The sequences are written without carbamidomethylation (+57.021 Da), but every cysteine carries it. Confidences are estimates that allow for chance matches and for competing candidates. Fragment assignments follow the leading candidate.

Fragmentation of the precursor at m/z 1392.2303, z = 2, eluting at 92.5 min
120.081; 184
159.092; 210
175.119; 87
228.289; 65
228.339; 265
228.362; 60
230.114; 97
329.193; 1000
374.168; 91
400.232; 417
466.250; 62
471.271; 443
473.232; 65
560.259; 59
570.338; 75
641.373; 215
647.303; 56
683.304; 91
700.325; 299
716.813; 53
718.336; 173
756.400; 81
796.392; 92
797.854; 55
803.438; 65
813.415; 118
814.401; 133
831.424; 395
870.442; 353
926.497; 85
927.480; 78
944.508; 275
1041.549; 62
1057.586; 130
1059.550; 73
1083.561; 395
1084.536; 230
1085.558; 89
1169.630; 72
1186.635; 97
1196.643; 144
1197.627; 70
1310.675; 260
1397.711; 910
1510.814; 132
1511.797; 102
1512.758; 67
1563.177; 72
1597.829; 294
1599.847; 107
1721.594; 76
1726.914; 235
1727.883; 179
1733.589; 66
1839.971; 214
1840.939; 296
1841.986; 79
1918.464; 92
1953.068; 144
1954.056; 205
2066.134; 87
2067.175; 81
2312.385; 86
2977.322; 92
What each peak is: 175.119 is y1; 329.193 is y3; 400.232 is y4; 471.271 is y5; 570.338 is y6; 641.373 is y7; 756.400 is y8; 870.442 is y9; 1083.561 is y11; 1196.643 is y12; 1310.675 is y13; 1397.711 is y14; 1510.814 is y15; 1597.829 is y16; 1839.971 is y18; 1953.068 is y19; 2066.134 is y20; 374.168 is b4; 473.232 is b5; 560.259 is b6; 647.303 is b7; 718.336 is b8; 831.424 is b9; 944.508 is b10; 1057.586 is b11; 1186.635 is b12; 700.325 is b8-H2O; 813.415 is b9-H2O; 814.401 is b9-NH3; 926.497 is b10-H2O; 927.480 is b10-NH3; 1954.056 is y19+i
Candidate: TSANVSSAIILESISNINVNDAVAAPGR
Posterior probability: 0.99
Formula: C117H199N35O43
Calculated monoisotopic mass: 2782.4461 Da
Mass error: -0.0 ppm
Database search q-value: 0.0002
Neutral mass: 2782.446 Da
Order not shown by the fragments: T1-N4, N18-V19, P26-G27

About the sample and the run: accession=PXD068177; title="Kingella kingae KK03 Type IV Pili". organism=Kingella kingae PYKK081. Enzymatic digestion was performed using trypsin. The instrument in this experiment was Orbitrap Exploris 480.